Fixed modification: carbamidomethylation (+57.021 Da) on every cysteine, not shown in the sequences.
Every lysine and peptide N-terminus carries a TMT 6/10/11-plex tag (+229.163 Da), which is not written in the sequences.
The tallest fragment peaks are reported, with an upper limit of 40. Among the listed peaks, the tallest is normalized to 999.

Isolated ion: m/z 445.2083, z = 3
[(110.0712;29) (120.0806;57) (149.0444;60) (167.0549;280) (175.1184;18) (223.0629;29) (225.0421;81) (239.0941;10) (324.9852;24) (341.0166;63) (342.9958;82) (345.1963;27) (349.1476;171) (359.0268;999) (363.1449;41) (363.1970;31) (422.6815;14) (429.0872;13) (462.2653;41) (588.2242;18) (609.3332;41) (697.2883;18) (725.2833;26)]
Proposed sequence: DY(+79.97)HFVTSR
Probability: 99%
Precursor error: -2.7 ppm
Share of listed intensity explained: 16%
Backbone bonds with an ion: 6 of 7
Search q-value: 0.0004
Protein match: Disks large homolog 1 (DLG1, Q12959)
Residues the ladder does not order: T6-S7
Identified fragments: 120.0806 (F immonium); 363.1449 (b3++); 609.3332 (y5); 462.2653 (y4); 363.1970 (y3); 110.0712 (H immonium); 345.1963 (b1); 725.2833 (b3); 588.2242 (b2); 175.1184 (y1); 697.2883 (a3)

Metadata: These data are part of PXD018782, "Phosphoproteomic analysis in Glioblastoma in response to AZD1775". The specimen is from Homo sapiens. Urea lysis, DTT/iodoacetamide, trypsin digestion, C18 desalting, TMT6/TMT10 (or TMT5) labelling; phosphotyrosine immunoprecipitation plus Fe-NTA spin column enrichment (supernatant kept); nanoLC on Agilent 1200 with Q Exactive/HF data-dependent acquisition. The sample: strain: patient-derived xenograft line GBM12; material: glioblastoma xenograft tumour tissue; health: glioblastoma; method: TMT5plex labelling. The peptides result from digestion with trypsin. Which fragmentation method? HCD.